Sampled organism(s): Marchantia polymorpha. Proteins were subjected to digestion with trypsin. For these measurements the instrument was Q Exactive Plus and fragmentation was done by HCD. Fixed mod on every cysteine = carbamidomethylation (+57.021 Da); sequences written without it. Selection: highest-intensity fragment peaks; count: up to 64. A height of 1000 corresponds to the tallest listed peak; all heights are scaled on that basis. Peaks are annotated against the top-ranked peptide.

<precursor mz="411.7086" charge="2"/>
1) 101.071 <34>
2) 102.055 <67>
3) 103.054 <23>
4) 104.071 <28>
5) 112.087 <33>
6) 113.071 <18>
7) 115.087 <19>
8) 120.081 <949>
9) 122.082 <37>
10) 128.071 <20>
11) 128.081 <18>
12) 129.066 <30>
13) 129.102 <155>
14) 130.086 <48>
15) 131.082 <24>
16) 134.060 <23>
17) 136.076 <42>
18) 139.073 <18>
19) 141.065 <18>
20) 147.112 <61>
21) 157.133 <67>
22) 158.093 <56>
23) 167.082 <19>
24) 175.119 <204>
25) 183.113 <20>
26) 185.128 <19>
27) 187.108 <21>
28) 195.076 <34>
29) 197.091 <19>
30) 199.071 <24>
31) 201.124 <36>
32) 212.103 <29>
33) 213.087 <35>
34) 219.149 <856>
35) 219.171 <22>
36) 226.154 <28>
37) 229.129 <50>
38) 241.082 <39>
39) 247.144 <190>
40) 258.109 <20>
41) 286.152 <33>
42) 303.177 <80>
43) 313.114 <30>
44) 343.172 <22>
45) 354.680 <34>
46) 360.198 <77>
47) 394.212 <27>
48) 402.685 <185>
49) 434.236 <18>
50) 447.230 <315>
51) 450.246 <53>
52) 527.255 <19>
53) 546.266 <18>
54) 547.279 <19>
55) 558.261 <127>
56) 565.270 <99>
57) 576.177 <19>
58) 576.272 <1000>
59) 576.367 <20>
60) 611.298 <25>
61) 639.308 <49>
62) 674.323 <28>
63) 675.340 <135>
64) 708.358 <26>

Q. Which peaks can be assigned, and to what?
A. 101.07 = internal GA-CO, 102.06 = imm(E), 112.09 = imm(R-NH3), 120.08 = imm(F), 129.07 = internal GA, 158.09 = y1-NH3, 175.12 = y1, 219.15 = a2, 229.13 = y2-NH3, 247.14 = b2, 286.15 = y3-NH3, 303.18 = y3, 343.17 = y4-NH3, 360.20 = y4, 447.23 = y5, 558.26 = y6-H2O, 576.27 = y6, 675.34 = y7

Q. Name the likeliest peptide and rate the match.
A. {"FVESGGAR": 0.99}

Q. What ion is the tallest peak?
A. What appears at m/z 576.272 is y6, namely the last 6 residues (ESGGAR), charge 1+.